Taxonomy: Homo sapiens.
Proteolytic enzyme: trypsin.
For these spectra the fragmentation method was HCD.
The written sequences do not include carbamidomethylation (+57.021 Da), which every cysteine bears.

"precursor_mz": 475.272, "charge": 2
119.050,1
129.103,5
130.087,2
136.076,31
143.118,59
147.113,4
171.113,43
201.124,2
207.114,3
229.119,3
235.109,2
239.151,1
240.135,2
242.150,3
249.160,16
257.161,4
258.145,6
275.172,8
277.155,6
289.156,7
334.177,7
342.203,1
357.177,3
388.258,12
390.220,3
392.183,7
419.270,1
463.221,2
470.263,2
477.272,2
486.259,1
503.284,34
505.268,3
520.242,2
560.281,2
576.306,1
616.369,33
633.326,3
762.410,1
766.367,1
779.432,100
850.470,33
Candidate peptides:
1. VAYIDLQK | confident
Modifications: none
Chemical formula: C44H72N10O13
Theoretical neutral mass: 948.5280 Da
Share of listed intensity explained: 95%
Bond coverage: 7 of 7
From protein: Toll-like receptor 5 (TLR5, O60602)
Organism: Homo sapiens
Measured neutral mass: 948.529 Da
Matched peaks: 147.113 is y1 | 275.172 is y2 | 388.258 is y3 | 503.284 is y4 | 616.369 is y5 | 779.432 is y6 | 390.220 is y6²⁺ | 850.470 is y7 | 171.113 is b2 | 334.177 is b3 | 129.103 is y1-H2O | 130.087 is y1-NH3 | 257.161 is y2-H2O | 258.145 is y2-NH3 | 486.259 is y4-NH3 | 762.410 is y6-NH3 | 143.118 is a2 | 201.124 is internal ID-CO | 207.114 is internal AY-CO | 229.119 is internal ID | 235.109 is internal AY | 242.150 is internal LQ | 249.160 is internal YI-CO | 277.155 is internal YI | 342.203 is internal IDL | 357.177 is internal DLQ | 392.183 is internal YID | 463.221 is internal AYID | 470.263 is internal IDLQ | 505.268 is internal YIDL | 136.076 is immonium Y